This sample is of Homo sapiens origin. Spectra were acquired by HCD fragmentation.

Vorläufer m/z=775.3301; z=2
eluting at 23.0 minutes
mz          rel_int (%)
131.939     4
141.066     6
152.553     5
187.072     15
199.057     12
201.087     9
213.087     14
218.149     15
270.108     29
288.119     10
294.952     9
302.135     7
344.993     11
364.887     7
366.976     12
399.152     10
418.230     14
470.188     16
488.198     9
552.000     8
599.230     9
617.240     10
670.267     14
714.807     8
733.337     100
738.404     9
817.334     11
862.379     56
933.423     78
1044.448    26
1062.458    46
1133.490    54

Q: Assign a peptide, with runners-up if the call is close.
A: GETEAEAEGEEAEAK
Confidence: 99%
Other candidates: none found

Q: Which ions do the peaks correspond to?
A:
| m/z | ion |
|---|---|
| 187.072 | b2 |
| 201.087 | int(EA) |
| 218.149 | y2 |
| 270.108 | b3-H2O |
| 288.119 | b3 |
| 302.135 | int(TEA) |
| 399.152 | b4-H2O |
| 418.230 | y4 |
| 470.188 | b5-H2O |
| 488.198 | b5 |
| 599.230 | b6-H2O |
| 617.240 | b6 |
| 670.267 | b7-H2O |
| 733.337 | y7 |
| 862.379 | y8 |
| 933.423 | y9 |
| 1044.448 | y10-H2O |
| 1062.458 | y10 |
| 1133.490 | y11 |